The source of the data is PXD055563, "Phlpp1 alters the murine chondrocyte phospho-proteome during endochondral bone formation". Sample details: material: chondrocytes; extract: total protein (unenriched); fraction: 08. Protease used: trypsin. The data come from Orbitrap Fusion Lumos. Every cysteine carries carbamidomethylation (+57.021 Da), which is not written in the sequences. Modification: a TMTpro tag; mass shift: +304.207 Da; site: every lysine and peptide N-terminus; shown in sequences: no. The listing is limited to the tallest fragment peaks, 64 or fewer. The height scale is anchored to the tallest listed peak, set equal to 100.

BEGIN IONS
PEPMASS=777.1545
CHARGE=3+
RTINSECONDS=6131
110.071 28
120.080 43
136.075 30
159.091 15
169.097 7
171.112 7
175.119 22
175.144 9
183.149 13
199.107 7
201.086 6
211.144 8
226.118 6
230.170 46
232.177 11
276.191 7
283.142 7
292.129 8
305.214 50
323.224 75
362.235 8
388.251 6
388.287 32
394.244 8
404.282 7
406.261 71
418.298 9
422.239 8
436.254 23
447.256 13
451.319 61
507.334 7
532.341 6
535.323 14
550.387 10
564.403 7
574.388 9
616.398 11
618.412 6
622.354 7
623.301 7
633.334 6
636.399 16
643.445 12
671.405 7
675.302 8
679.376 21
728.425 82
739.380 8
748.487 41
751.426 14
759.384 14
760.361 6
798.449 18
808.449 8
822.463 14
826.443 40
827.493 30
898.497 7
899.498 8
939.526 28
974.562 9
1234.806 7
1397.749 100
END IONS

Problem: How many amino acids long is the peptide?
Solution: Its length is 13 residues.

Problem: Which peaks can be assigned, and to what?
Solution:
y1	451.319
y2	550.387
y4	748.487
b1	436.254
b2	535.323
b3	622.354
b4	679.376
b5	826.443
b6	939.526
a5	798.449
SGF internal	292.129
PLK internal	643.445
imm(F)	120.080
tag ion	305.214

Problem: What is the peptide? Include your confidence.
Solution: MVSGFIPLKPTVK
ID confidence: 99%

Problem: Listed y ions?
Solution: y1, y2 and y4.

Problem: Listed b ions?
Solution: b1, b2, b3, b4, b5 and b6.

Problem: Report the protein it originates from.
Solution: Alpha-2-macroglobulin-P (A2m, Q6GQT1), residues 1385 to 1397; the same sequence is also encoded elsewhere (other genes: 1).